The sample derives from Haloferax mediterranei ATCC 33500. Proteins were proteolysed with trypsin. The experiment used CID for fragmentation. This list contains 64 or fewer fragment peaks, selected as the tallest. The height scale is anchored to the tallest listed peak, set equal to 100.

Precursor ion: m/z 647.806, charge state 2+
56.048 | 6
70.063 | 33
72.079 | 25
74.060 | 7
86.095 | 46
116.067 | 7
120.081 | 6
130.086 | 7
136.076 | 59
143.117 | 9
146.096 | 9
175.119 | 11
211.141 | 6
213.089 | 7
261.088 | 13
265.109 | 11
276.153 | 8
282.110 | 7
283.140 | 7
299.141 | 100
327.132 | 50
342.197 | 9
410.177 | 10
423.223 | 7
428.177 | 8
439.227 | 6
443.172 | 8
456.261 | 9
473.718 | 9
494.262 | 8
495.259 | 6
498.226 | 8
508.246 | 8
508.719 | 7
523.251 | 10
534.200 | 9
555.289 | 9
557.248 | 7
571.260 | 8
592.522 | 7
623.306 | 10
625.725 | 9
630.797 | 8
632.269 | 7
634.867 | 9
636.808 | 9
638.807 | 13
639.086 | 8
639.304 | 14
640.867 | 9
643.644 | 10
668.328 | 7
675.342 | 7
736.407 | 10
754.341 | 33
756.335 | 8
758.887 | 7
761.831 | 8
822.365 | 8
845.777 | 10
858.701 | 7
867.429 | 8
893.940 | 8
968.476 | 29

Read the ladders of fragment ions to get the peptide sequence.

Precursor record: m/z 647.806 | charge 2+ | neutral mass 1293.597 Da.

Series: y; read from: C-terminus; start: water plus a proton (19.018):
y2 276.153: +257.135 = perhaps A + W, or E + K, or R + T (order unknown)
y3 423.223: +147.070 = F
y4 494.262: +71.039 = A
y5 623.306: +129.044 = E
y6 754.341: +131.035 = M
y7 867.429: +113.088 = L/I
y8 968.476: +101.047 = T
Subtracting the last y ion from MH+: 326.13 = possibly Y + Y

b ladder as read from the N-terminus, with a proton (1.007) as the base:
b2 327.132: +326.125 = possibly Y + Y
b3 428.177: +101.045 = T

Partial sequence: <gap 326.125>TLMEAF<gap 257.135>. L stands for leucine or isoleucine, which have the same mass.

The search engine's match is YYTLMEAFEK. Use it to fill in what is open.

- YY: calculated 326.127, observed 326.125
- EK: calculated 257.138, observed 257.135
Total: 1293.595 Da calculated, 1293.597 Da from the precursor.

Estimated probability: 99%
Fragment assignments:
276.15,y2
423.22,y3
494.26,y4
623.31,y5
754.34,y6
867.43,y7
968.48,y8
327.13,b2
428.18,b3
130.09,y1-NH3
410.18,b3-H2O
523.25,b4-H2O
299.14,a2
638.81,precursor-H2O++
639.30,precursor-NH3++
261.09,int(ME)
74.06,imm T
86.10,imm L/I
120.08,imm F
136.08,imm Y